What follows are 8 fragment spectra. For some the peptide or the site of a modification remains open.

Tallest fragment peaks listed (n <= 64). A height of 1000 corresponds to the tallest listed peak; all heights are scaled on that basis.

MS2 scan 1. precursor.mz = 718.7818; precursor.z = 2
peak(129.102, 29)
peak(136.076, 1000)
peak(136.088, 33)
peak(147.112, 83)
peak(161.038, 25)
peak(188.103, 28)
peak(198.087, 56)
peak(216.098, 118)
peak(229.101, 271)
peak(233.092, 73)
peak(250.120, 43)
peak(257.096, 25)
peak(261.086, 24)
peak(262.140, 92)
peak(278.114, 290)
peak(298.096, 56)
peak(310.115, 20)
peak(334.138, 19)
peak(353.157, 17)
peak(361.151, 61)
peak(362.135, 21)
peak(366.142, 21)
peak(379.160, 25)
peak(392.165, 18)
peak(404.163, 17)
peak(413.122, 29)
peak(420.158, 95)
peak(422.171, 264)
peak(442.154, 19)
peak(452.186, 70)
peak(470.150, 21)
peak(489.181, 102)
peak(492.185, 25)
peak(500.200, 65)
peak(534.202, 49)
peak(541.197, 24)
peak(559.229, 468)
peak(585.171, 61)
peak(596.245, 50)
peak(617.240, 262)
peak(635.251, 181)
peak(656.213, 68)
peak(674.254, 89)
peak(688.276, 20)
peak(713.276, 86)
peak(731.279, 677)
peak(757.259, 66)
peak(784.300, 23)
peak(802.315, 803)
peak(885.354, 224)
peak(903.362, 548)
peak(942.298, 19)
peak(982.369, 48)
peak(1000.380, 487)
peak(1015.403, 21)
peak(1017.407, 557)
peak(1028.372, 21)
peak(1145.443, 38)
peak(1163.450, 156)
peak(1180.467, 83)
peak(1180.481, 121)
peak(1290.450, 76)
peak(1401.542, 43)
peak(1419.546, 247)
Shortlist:
  C[Pyro-carbamidomethyl]IYNTAGDHC[Carbamidomethyl]DK, 75%
Ion assignments:
peak(129.102, 29) <y1-H2O>
peak(136.076, 1000) <immonium Y>
peak(136.088, 33) <?>
peak(147.112, 83) <y1>
peak(161.038, 25) <?>
peak(188.103, 28) <int(NT-CO)>
peak(198.087, 56) <int(NT-H2O)>
peak(216.098, 118) <int(NT)>
peak(229.101, 271) <a2>
peak(233.092, 73) <?>
peak(250.120, 43) <int(YN-CO)>
peak(257.096, 25) <b2>
peak(261.086, 24) <?>
peak(262.140, 92) <y2>
peak(278.114, 290) <int(YN)>
peak(298.096, 56) <int(HC[Carbamidomethyl])>
peak(310.115, 20) <int(GDH)>
peak(334.138, 19) <?>
peak(353.157, 17) <?>
peak(361.151, 61) <int(YNT-H2O)>
peak(362.135, 21) <?>
peak(366.142, 21) <y6²⁺>
peak(379.160, 25) <int(YNT)>
peak(392.165, 18) <a3>
peak(404.163, 17) <y3-H2O>
peak(413.122, 29) <int(DHC[Carbamidomethyl])>
peak(420.158, 95) <b3>
peak(422.171, 264) <y3>
peak(442.154, 19) <?>
peak(452.186, 70) <y8²⁺>
peak(470.150, 21) <?>
peak(489.181, 102) <?>
peak(492.185, 25) <?>
peak(500.200, 65) <y9-H2O²⁺>
peak(534.202, 49) <b4>
peak(541.197, 24) <?>
peak(559.229, 468) <y4>
peak(585.171, 61) <?>
peak(596.245, 50) <?>
peak(617.240, 262) <b5-H2O>
peak(635.251, 181) <b5>
peak(656.213, 68) <?>
peak(674.254, 89) <y5>
peak(688.276, 20) <b6-H2O>
peak(713.276, 86) <?>
peak(731.279, 677) <y6>
peak(757.259, 66) <?>
peak(784.300, 23) <y7-H2O>
peak(802.315, 803) <y7>
peak(885.354, 224) <y8-H2O>
peak(903.362, 548) <y8>
peak(942.298, 19) <?>
peak(982.369, 48) <?>
peak(1000.380, 487) <y9-NH3>
peak(1015.403, 21) <b9>
peak(1017.407, 557) <y9>
peak(1028.372, 21) <?>
peak(1145.443, 38) <?>
peak(1163.450, 156) <y10-NH3>
peak(1180.467, 83) <y10>
peak(1180.481, 121) <?>
peak(1290.450, 76) <b11>
peak(1401.542, 43) <?>
peak(1419.546, 247) <?>

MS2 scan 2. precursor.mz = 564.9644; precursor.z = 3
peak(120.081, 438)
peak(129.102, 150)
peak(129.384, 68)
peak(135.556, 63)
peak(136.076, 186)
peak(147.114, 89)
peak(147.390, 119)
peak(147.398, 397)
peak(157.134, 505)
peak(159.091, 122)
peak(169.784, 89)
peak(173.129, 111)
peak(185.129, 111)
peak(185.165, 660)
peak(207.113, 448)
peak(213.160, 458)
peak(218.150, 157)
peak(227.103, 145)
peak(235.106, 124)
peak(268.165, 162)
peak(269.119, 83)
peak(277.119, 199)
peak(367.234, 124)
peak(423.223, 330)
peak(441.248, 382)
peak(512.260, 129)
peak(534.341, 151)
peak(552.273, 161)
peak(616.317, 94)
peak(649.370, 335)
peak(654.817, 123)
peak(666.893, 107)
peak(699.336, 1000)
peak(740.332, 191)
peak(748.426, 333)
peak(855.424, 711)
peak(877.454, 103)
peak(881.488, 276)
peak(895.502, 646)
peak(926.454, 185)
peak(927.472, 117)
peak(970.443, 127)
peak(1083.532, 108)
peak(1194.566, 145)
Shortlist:
  VIVWNGPAGVFEFEK via the M+1 peak, 98%
PTMs: none | Calculated mass: 1690.8719 Da | Bonds covered: 9 of 14 | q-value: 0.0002
Ion assignments:
peak(120.081, 438) <immonium F>
peak(129.102, 150) <y1-H2O>
peak(129.384, 68) <?>
peak(135.556, 63) <?>
peak(136.076, 186) <?>
peak(147.114, 89) <y1>
peak(147.390, 119) <?>
peak(147.398, 397) <?>
peak(157.134, 505) <?>
peak(159.091, 122) <immonium W>
peak(169.784, 89) <?>
peak(173.129, 111) <?>
peak(185.129, 111) <?>
peak(185.165, 660) <a2>
peak(207.113, 448) <?>
peak(213.160, 458) <b2>
peak(218.150, 157) <?>
peak(227.103, 145) <?>
peak(235.106, 124) <?>
peak(268.165, 162) <?>
peak(269.119, 83) <?>
peak(277.119, 199) <int(FE)>
peak(367.234, 124) <?>
peak(423.223, 330) <y3>
peak(441.248, 382) <?>
peak(512.260, 129) <y9²⁺>
peak(534.341, 151) <?>
peak(552.273, 161) <y4>
peak(616.317, 94) <?>
peak(649.370, 335) <?>
peak(654.817, 123) <?>
peak(666.893, 107) <?>
peak(699.336, 1000) <y5>
peak(740.332, 191) <?>
peak(748.426, 333) <?>
peak(855.424, 711) <y7>
peak(877.454, 103) <b9-NH3>
peak(881.488, 276) <?>
peak(895.502, 646) <?>
peak(926.454, 185) <y8>
peak(927.472, 117) <?>
peak(970.443, 127) <?>
peak(1083.532, 108) <?>
peak(1194.566, 145) <y11>

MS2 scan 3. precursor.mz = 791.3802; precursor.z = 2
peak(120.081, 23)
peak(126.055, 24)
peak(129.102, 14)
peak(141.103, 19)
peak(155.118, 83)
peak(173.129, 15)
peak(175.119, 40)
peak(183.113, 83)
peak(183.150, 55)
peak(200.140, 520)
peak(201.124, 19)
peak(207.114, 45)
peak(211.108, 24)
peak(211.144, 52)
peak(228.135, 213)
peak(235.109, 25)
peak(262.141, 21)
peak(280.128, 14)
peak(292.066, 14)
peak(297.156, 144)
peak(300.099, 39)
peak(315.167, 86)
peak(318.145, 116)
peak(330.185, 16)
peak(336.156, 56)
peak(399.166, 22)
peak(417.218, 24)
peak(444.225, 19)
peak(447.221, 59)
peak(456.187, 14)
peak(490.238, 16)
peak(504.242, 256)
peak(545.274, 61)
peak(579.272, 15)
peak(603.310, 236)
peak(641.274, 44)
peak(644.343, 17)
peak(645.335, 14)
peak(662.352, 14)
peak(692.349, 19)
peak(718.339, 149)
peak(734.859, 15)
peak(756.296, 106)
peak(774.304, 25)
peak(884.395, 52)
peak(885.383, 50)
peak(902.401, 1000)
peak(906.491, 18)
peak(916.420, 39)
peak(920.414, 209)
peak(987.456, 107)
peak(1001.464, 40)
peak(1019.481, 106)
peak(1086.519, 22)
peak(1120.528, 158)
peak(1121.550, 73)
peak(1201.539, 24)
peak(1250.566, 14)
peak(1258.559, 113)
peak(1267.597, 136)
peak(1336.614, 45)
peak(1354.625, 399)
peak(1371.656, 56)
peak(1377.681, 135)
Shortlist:
  NISFTVW[Oxidation]DVGGQDK, 90%
PTMs: oxidation on W7 | Calculated mass: 1580.7471 Da | Precursor mass error: -0.8 ppm | Bonds covered: 10 of 13 | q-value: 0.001
Ion assignments:
peak(120.081, 23) <immonium F>
peak(126.055, 24) <?>
peak(129.102, 14) <y1-H2O>
peak(141.103, 19) <?>
peak(155.118, 83) <?>
peak(173.129, 15) <int(IS-CO)>
peak(175.119, 40) <?>
peak(183.113, 83) <int(IS-H2O)>
peak(183.150, 55) <?>
peak(200.140, 520) <a2>
peak(201.124, 19) <int(IS)>
peak(207.114, 45) <int(SF-CO)>
peak(211.108, 24) <b2-NH3>
peak(211.144, 52) <?>
peak(228.135, 213) <b2>
peak(235.109, 25) <int(SF)>
peak(262.141, 21) <y2>
peak(280.128, 14) <?>
peak(292.066, 14) <?>
peak(297.156, 144) <b3-H2O>
peak(300.099, 39) <?>
peak(315.167, 86) <b3>
peak(318.145, 116) <int(SFT-H2O)>
peak(330.185, 16) <?>
peak(336.156, 56) <int(SFT)>
peak(399.166, 22) <?>
peak(417.218, 24) <?>
peak(444.225, 19) <b4-H2O>
peak(447.221, 59) <y4>
peak(456.187, 14) <?>
peak(490.238, 16) <?>
peak(504.242, 256) <y5>
peak(545.274, 61) <b5-H2O>
peak(579.272, 15) <?>
peak(603.310, 236) <y6>
peak(641.274, 44) <?>
peak(644.343, 17) <b6-H2O>
peak(645.335, 14) <?>
peak(662.352, 14) <b6>
peak(692.349, 19) <?>
peak(718.339, 149) <y7>
peak(734.859, 15) <?>
peak(756.296, 106) <?>
peak(774.304, 25) <?>
peak(884.395, 52) <?>
peak(885.383, 50) <?>
peak(902.401, 1000) <y8-H2O>
peak(906.491, 18) <?>
peak(916.420, 39) <?>
peak(920.414, 209) <y8>
peak(987.456, 107) <?>
peak(1001.464, 40) <y9-H2O>
peak(1019.481, 106) <y9>
peak(1086.519, 22) <?>
peak(1120.528, 158) <y10>
peak(1121.550, 73) <?>
peak(1201.539, 24) <?>
peak(1250.566, 14) <y11-NH3>
peak(1258.559, 113) <?>
peak(1267.597, 136) <y11>
peak(1336.614, 45) <y12-H2O>
peak(1354.625, 399) <y12>
peak(1371.656, 56) <?>
peak(1377.681, 135) <?>

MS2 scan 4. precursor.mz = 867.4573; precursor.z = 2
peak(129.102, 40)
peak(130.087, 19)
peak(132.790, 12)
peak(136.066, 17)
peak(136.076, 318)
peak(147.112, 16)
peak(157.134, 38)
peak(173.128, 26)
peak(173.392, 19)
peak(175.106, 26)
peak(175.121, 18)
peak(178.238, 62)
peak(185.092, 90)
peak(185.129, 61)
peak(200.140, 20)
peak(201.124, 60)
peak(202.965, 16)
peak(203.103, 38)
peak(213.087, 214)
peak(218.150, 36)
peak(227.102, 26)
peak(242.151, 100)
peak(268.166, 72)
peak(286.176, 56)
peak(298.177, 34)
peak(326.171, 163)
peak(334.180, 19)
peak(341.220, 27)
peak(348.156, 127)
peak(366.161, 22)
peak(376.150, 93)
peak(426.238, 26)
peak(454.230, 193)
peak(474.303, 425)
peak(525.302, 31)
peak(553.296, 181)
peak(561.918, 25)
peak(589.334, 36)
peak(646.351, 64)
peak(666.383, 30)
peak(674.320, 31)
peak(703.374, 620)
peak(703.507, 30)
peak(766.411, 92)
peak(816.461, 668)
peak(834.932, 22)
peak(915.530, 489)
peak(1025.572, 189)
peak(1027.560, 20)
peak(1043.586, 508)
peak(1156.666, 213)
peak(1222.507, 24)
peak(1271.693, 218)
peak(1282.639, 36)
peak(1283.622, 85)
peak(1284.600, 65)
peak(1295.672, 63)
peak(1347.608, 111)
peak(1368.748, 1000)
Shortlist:
  TTYPDIQVIGGN[Deamidated]VVTR, 99%
PTMs: deamidation on N12 | Calculated mass: 1732.8996 Da | Precursor mass error: +0.3 ppm | Bonds covered: 12 of 15 | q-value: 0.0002
Ion assignments:
peak(129.102, 40) <?>
peak(130.087, 19) <?>
peak(132.790, 12) <?>
peak(136.066, 17) <?>
peak(136.076, 318) <immonium Y>
peak(147.112, 16) <?>
peak(157.134, 38) <?>
peak(173.128, 26) <int(VT-CO)>
peak(173.392, 19) <?>
peak(175.106, 26) <a2>
peak(175.121, 18) <y1>
peak(178.238, 62) <?>
peak(185.092, 90) <b2-H2O>
peak(185.129, 61) <?>
peak(200.140, 20) <?>
peak(201.124, 60) <int(VT)>
peak(202.965, 16) <?>
peak(203.103, 38) <b2>
peak(213.087, 214) <int(PD)>
peak(218.150, 36) <?>
peak(227.102, 26) <?>
peak(242.151, 100) <int(IQ)>
peak(268.166, 72) <?>
peak(286.176, 56) <?>
peak(298.177, 34) <?>
peak(326.171, 163) <int(PDI)>
peak(334.180, 19) <?>
peak(341.220, 27) <int(IQV)>
peak(348.156, 127) <b3-H2O>
peak(366.161, 22) <b3>
peak(376.150, 93) <int(YPD)>
peak(426.238, 26) <?>
peak(454.230, 193) <int(PDIQ)>
peak(474.303, 425) <y4>
peak(525.302, 31) <?>
peak(553.296, 181) <int(PDIQV)>
peak(561.918, 25) <?>
peak(589.334, 36) <y5>
peak(646.351, 64) <y6>
peak(666.383, 30) <int(PDIQVI)>
peak(674.320, 31) <?>
peak(703.374, 620) <y7>
peak(703.507, 30) <?>
peak(766.411, 92) <y14²⁺>
peak(816.461, 668) <y8>
peak(834.932, 22) <?>
peak(915.530, 489) <y9>
peak(1025.572, 189) <y10-H2O>
peak(1027.560, 20) <?>
peak(1043.586, 508) <y10>
peak(1156.666, 213) <y11>
peak(1222.507, 24) <?>
peak(1271.693, 218) <y12>
peak(1282.639, 36) <?>
peak(1283.622, 85) <?>
peak(1284.600, 65) <?>
peak(1295.672, 63) <?>
peak(1347.608, 111) <?>
peak(1368.748, 1000) <y13>

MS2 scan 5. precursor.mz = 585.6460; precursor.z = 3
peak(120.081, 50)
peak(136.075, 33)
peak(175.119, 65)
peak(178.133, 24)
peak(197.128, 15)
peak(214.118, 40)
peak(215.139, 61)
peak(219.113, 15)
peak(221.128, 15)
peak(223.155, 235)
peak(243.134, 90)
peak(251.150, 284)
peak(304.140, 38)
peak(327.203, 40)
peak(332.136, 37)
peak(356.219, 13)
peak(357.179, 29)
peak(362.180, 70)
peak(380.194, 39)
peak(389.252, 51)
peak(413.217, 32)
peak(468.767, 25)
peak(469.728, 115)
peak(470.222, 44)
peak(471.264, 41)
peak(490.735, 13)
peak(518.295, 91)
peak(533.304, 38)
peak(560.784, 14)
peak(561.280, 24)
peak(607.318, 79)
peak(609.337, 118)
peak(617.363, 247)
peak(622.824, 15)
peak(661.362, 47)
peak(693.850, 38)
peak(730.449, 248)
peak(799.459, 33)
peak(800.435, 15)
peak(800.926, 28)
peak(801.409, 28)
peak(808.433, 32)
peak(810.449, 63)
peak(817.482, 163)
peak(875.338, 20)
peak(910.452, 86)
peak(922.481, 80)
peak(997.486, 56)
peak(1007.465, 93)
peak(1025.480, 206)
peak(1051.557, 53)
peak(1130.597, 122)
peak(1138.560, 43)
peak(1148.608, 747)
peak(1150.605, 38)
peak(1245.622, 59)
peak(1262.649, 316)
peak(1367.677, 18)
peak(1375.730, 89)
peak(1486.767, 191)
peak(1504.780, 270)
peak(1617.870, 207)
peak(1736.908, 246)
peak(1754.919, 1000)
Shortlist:
  HLEINPD[Dehydrated]HSIVETLR, 70%
Ion assignments:
peak(120.081, 50) <?>
peak(136.075, 33) <?>
peak(175.119, 65) <y1>
peak(178.133, 24) <?>
peak(197.128, 15) <int(TL-H2O)>
peak(214.118, 40) <?>
peak(215.139, 61) <int(TL)>
peak(219.113, 15) <?>
peak(221.128, 15) <?>
peak(223.155, 235) <a2>
peak(243.134, 90) <int(LE)>
peak(251.150, 284) <b2>
peak(304.140, 38) <?>
peak(327.203, 40) <?>
peak(332.136, 37) <int(PD[Dehydrated]H)>
peak(356.219, 13) <int(LEI)>
peak(357.179, 29) <int(EIN)>
peak(362.180, 70) <b3-H2O>
peak(380.194, 39) <b3>
peak(389.252, 51) <y3>
peak(413.217, 32) <?>
peak(468.767, 25) <y8-H2O²⁺>
peak(469.728, 115) <b8²⁺>
peak(470.222, 44) <?>
peak(471.264, 41) <?>
peak(490.735, 13) <?>
peak(518.295, 91) <y4>
peak(533.304, 38) <?>
peak(560.784, 14) <b10-H2O²⁺>
peak(561.280, 24) <?>
peak(607.318, 79) <b5>
peak(609.337, 118) <?>
peak(617.363, 247) <y5>
peak(622.824, 15) <y11-H2O²⁺>
peak(661.362, 47) <?>
peak(693.850, 38) <?>
peak(730.449, 248) <y6>
peak(799.459, 33) <?>
peak(800.435, 15) <y14-H2O²⁺>
peak(800.926, 28) <y14-NH3²⁺>
peak(801.409, 28) <?>
peak(808.433, 32) <?>
peak(810.449, 63) <?>
peak(817.482, 163) <y7>
peak(875.338, 20) <?>
peak(910.452, 86) <?>
peak(922.481, 80) <?>
peak(997.486, 56) <a9>
peak(1007.465, 93) <b9-H2O>
peak(1025.480, 206) <b9>
peak(1051.557, 53) <y9>
peak(1130.597, 122) <y10-H2O>
peak(1138.560, 43) <b10>
peak(1148.608, 747) <y10>
peak(1150.605, 38) <?>
peak(1245.622, 59) <y11-NH3>
peak(1262.649, 316) <y11>
peak(1367.677, 18) <?>
peak(1375.730, 89) <y12>
peak(1486.767, 191) <y13-H2O>
peak(1504.780, 270) <y13>
peak(1617.870, 207) <y14>
peak(1736.908, 246) <?>
peak(1754.919, 1000) <precursor>

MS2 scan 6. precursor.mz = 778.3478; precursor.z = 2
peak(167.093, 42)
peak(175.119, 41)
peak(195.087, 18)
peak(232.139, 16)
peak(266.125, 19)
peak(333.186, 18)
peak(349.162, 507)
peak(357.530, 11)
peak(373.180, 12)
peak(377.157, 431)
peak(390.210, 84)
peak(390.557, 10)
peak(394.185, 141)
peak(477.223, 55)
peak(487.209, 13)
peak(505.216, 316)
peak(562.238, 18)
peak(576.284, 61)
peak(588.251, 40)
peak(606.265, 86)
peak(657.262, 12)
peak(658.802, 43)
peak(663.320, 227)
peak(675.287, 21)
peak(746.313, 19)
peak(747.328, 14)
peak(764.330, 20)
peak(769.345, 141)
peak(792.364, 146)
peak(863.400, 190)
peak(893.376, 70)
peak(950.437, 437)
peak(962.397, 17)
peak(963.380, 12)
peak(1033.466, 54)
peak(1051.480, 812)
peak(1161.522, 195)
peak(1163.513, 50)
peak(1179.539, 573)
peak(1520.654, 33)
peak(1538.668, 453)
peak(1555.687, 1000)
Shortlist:
  [Glu->pyro-Glu]-EAGHQTSAESWGTGR, 70%
Ion assignments:
peak(167.093, 42) <int(GH-CO)>
peak(175.119, 41) <y1>
peak(195.087, 18) <int(GH)>
peak(232.139, 16) <y2>
peak(266.125, 19) <int(HQ)>
peak(333.186, 18) <y3>
peak(349.162, 507) <a4>
peak(357.530, 11) <?>
peak(373.180, 12) <y4-NH3>
peak(377.157, 431) <b4>
peak(390.210, 84) <y4>
peak(390.557, 10) <?>
peak(394.185, 141) <int(AGHQ)>
peak(477.223, 55) <a5>
peak(487.209, 13) <b5-H2O>
peak(505.216, 316) <b5>
peak(562.238, 18) <?>
peak(576.284, 61) <y5>
peak(588.251, 40) <b6-H2O>
peak(606.265, 86) <b6>
peak(657.262, 12) <?>
peak(658.802, 43) <y12²⁺>
peak(663.320, 227) <y6>
peak(675.287, 21) <b7-H2O>
peak(746.313, 19) <?>
peak(747.328, 14) <?>
peak(764.330, 20) <b8>
peak(769.345, 141) <precursor-H2O²⁺>
peak(792.364, 146) <y7>
peak(863.400, 190) <y8>
peak(893.376, 70) <b9>
peak(950.437, 437) <y9>
peak(962.397, 17) <b10-H2O>
peak(963.380, 12) <b10-NH3>
peak(1033.466, 54) <y10-H2O>
peak(1051.480, 812) <y10>
peak(1161.522, 195) <y11-H2O>
peak(1163.513, 50) <?>
peak(1179.539, 573) <y11>
peak(1520.654, 33) <?>
peak(1538.668, 453) <?>
peak(1555.687, 1000) <precursor>

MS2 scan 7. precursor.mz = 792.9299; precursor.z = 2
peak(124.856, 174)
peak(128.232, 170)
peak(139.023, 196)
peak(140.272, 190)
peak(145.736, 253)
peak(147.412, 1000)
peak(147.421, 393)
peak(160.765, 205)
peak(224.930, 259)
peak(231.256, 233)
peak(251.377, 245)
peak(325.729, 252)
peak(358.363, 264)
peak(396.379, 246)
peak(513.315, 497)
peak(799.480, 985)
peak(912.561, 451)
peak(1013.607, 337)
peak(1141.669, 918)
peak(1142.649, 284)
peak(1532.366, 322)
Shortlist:
  DAQQGATISAKPQIR via the M+1 peak, 90%
PTMs: none | Calculated mass: 1582.8427 Da | Bonds covered: 5 of 14 | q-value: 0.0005
Ion assignments:
peak(124.856, 174) <?>
peak(128.232, 170) <?>
peak(139.023, 196) <?>
peak(140.272, 190) <?>
peak(145.736, 253) <?>
peak(147.412, 1000) <?>
peak(147.421, 393) <?>
peak(160.765, 205) <?>
peak(224.930, 259) <?>
peak(231.256, 233) <?>
peak(251.377, 245) <?>
peak(325.729, 252) <?>
peak(358.363, 264) <?>
peak(396.379, 246) <?>
peak(513.315, 497) <y4>
peak(799.480, 985) <y7>
peak(912.561, 451) <y8>
peak(1013.607, 337) <y9>
peak(1141.669, 918) <y11>
peak(1142.649, 284) <?>
peak(1532.366, 322) <?>

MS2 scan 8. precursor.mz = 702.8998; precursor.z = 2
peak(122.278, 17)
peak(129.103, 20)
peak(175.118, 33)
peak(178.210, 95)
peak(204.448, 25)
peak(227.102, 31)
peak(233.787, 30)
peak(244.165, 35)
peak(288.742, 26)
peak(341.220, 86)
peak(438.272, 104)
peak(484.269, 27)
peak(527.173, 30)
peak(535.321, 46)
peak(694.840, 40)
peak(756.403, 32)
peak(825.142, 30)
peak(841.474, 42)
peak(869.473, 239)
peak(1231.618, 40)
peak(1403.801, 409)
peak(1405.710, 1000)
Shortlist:
  ERDLEILPPPPK via the M+1 peak, 90%
PTMs: none | Calculated mass: 1402.7820 Da | Bonds covered: 5 of 11 | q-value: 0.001
Ion assignments:
peak(122.278, 17) <?>
peak(129.103, 20) <y1-H2O>
peak(175.118, 33) <?>
peak(178.210, 95) <?>
peak(204.448, 25) <?>
peak(227.102, 31) <?>
peak(233.787, 30) <?>
peak(244.165, 35) <y2>
peak(288.742, 26) <?>
peak(341.220, 86) <y3>
peak(438.272, 104) <y4>
peak(484.269, 27) <?>
peak(527.173, 30) <?>
peak(535.321, 46) <y5>
peak(694.840, 40) <?>
peak(756.403, 32) <b6>
peak(825.142, 30) <?>
peak(841.474, 42) <a7>
peak(869.473, 239) <b7>
peak(1231.618, 40) <?>
peak(1403.801, 409) <?>
peak(1405.710, 1000) <?>

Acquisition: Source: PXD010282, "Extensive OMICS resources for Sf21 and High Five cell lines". Species in the dataset: Spodoptera frugiperda and Trichoplusia ni. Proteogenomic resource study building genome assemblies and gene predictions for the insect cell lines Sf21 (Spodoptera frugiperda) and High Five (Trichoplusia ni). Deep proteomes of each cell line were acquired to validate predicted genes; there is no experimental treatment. Enzymatic digestion was performed using trypsin. Fragment peaks have been charge-reduced to 1+ wherever their charge could be determined.